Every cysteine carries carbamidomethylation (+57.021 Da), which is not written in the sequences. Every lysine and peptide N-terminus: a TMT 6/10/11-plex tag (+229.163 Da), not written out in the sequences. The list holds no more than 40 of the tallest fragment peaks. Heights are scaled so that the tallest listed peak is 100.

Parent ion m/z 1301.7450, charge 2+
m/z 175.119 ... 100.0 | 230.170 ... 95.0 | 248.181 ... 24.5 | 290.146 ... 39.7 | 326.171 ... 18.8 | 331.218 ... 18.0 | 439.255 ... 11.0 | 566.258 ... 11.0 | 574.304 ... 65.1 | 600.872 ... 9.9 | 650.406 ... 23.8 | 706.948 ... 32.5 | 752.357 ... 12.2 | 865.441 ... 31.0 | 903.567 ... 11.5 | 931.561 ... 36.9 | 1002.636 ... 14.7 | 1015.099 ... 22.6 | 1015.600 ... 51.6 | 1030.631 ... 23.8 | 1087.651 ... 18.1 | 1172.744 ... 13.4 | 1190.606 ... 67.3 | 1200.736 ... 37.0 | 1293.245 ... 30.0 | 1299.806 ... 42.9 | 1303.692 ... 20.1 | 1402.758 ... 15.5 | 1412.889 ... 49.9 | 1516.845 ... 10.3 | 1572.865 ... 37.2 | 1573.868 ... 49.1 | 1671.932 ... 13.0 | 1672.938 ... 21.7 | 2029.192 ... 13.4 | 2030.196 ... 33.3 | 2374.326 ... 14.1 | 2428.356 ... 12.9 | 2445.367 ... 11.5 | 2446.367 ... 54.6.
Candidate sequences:
- TQDKVGLVIPVEISVFEDR: 99%
Modifications: only the fixed ones; Formula: C112[13C]8H198N26[15N]2O35; Theoretical neutral mass: 2601.4783 Da; Intensity explained: 85%; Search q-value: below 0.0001; Precursor neutral mass: 2601.475 Da
Ion assignments:
m/z 175.119 ... 100.0 = y1 | 230.170 ... 95.0 = intact tag | 248.181 ... 24.5 = none | 290.146 ... 39.7 = y2 | 326.171 ... 18.8 = int(PVE) | 331.218 ... 18.0 = b1 | 439.255 ... 11.0 = int(IPVE) | 566.258 ... 11.0 = y4 | 574.304 ... 65.1 = b3 | 600.872 ... 9.9 = none | 650.406 ... 23.8 = none | 706.948 ... 32.5 = b9^2 | 752.357 ... 12.2 = y6 | 865.441 ... 31.0 = y7 | 903.567 ... 11.5 = a4 | 931.561 ... 36.9 = b4 | 1002.636 ... 14.7 = a5 | 1015.099 ... 22.6 = y16^2 | 1015.600 ... 51.6 = y16^2+i | 1030.631 ... 23.8 = b5 | 1087.651 ... 18.1 = b6 | 1172.744 ... 13.4 = a7 | 1190.606 ... 67.3 = y10 | 1200.736 ... 37.0 = b7 | 1293.245 ... 30.0 = p-NH3^2 | 1299.806 ... 42.9 = b8 | 1303.692 ... 20.1 = y11 | 1402.758 ... 15.5 = y12 | 1412.889 ... 49.9 = b9 | 1516.845 ... 10.3 = none | 1572.865 ... 37.2 = y14 | 1573.868 ... 49.1 = y14+i | 1671.932 ... 13.0 = y15 | 1672.938 ... 21.7 = y15+i | 2029.192 ... 13.4 = y16 | 2030.196 ... 33.3 = none | 2374.326 ... 14.1 = none | 2428.356 ... 12.9 = b18 | 2445.367 ... 11.5 = none | 2446.367 ... 54.6 = none.

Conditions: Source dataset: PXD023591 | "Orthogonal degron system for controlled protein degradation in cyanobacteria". The sample under study is from Synechococcus elongatus PCC 7942 = FACHB-805. The sample: strain: PCC 7942; method: TMT labelling, nanoLC-MS/MS Q Exactive HF-X, HCD DDA; mixed conditions: uninduced, 2 h induced, 4 h induced degron system (3 replicates each). Protease: trypsin.